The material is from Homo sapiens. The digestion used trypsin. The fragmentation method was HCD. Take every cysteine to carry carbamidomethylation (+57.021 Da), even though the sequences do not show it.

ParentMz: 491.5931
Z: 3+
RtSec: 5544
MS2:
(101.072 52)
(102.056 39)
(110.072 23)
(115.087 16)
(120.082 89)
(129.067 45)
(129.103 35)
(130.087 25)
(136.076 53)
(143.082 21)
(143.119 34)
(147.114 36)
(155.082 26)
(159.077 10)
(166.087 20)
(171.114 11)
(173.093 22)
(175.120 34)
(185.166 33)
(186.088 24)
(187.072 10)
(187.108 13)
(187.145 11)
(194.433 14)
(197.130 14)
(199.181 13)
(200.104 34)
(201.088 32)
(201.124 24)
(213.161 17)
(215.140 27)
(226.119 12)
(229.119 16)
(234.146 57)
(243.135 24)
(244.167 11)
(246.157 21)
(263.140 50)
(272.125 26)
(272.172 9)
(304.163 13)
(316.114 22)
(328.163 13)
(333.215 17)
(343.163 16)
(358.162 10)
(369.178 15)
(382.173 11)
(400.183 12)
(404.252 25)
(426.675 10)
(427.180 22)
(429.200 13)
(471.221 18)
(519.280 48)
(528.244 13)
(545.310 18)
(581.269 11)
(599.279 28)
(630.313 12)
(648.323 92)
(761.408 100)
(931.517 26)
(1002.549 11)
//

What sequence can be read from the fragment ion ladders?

For precursor m/z 491.5931 and charge 3+: neutral mass 1471.757 Da.

The y ions, taken from the C-terminus, build up from water plus a proton (19.018):
y1 147.114: +128.096 = K
y2 234.146: +87.032 = S
y3 333.215: +99.069 = V
y4 404.252: +71.037 = A
y5 519.280: +115.028 = D
y6 648.323: +129.043 = a mass that would fit E
y7 761.408: +113.085 = L/I
y9 931.517: +170.109 = a gap (could be A + V, or G + L/I, in either order)
y10 1002.549: +71.032 = A
Last y -> MH+ (whole peptide): 470.22 = residues left unassigned

b fragments, read from the N-terminus, starting with one proton (1.007):
b(n) 129.067: +128.060 = a gap (could be Q, or A + G, in either order)
b(n) 200.104: +71.037 = A
b(n) 400.183: +200.079 = a gap (could be A + E, in either order)
b(n) 471.221: +71.038 = A
b(n) 599.279: +128.058 = a gap (could be Q, or A + G, in either order)

Across the two ladders, b 599.279 to the complement of y 931.517: 57.02 = G
Across the two ladders, b 599.279 to the complement of y 761.408: 113.09 = L/I

That gives (128.060 Da)A(200.079 Da)AAGLL(129.043 Da)DAVSK; these steps do not settle the rest. Read L as L or I.

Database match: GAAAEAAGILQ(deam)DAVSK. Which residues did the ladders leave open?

GA weighs 128.059, for the gap of 128.060.
AE weighs 200.080, for the gap of 200.079.
Q(deam) weighs 129.043, for the gap of 129.043.
Whole peptide: calculated 1471.752 Da, measured 1471.757.

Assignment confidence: firm, 99%
Peak annotations: 101.072 (a2); 102.056 (immonium E); 129.067 (b2); 129.103 (y1-H2O); 130.087 (y1-NH3); 147.114 (y1); 200.104 (b3); 234.146 (y2); 272.125 (internal AAE); 316.114 (internal Q(deam)DA); 333.215 (y3); 343.163 (internal AAAE); 358.162 (internal LQ(deam)D); 382.173 (b5-H2O); 400.183 (b5); 404.252 (y4); 429.200 (internal LQ(deam)DA); 471.221 (b6); 519.280 (y5); 581.269 (b8-H2O); 599.279 (b8); 630.313 (y6-H2O); 648.323 (y6); 761.408 (y7); 931.517 (y9); 1002.549 (y10)